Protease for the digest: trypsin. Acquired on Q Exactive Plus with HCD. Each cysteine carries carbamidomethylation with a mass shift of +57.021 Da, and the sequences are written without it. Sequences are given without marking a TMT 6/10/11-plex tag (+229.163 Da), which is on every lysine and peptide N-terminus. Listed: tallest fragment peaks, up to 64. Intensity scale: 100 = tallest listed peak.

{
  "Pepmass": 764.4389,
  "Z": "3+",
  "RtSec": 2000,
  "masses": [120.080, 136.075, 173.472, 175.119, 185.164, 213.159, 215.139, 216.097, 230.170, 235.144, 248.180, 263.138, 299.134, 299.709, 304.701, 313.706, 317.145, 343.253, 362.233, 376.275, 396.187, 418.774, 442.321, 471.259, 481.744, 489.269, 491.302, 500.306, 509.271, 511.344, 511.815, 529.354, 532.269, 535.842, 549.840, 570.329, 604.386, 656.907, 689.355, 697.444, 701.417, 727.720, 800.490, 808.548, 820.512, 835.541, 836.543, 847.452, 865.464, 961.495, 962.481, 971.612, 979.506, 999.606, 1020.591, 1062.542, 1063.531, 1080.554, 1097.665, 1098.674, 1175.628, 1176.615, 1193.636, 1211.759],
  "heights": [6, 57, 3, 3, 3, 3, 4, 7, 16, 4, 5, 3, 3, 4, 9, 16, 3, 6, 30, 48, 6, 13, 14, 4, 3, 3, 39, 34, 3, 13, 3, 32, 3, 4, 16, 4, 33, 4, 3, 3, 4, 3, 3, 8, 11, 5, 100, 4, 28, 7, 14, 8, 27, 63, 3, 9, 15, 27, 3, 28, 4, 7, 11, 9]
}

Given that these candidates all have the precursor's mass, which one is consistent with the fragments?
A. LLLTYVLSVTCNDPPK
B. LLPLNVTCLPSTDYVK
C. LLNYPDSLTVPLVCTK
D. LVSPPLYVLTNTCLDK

D, i.e. LVSPPLYVLTNTCLDK.

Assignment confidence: near certain
What each peak is:
- b6, 836.543
- b7, 999.606
- immonium Y, 136.075
- y1, 376.275
- y2, 491.302
- y3, 604.386
- b3, 529.354
- b8, 1098.674
- y5, 865.464
- y7, 1080.554
- y6, 979.506
- intact tag, 230.170
- y7-NH3, 1063.531
- y6-NH3, 962.481
- b2, 442.321
- b3-H2O, 511.344
- y8, 1193.636
- b9, 1211.759
- y7-H2O, 1062.542
- a7, 971.612
- a6, 808.548
- TN internal, 216.097
- y8-NH3, 1176.615
- y6-H2O, 961.495
- b1, 343.253
- PPLYV internal, 570.329
- y8-H2O, 1175.628
- PPLY internal, 471.259
- LT internal, 215.139
- y5-H2O, 847.452
- YV-CO internal, 235.144
- TNT internal, 317.145
- y6-NH3++, 481.744
- y7-NH3++, 532.269
- YV internal, 263.138
- TNT-H2O internal, 299.134
- VL-CO internal, 185.164
- VL internal, 213.159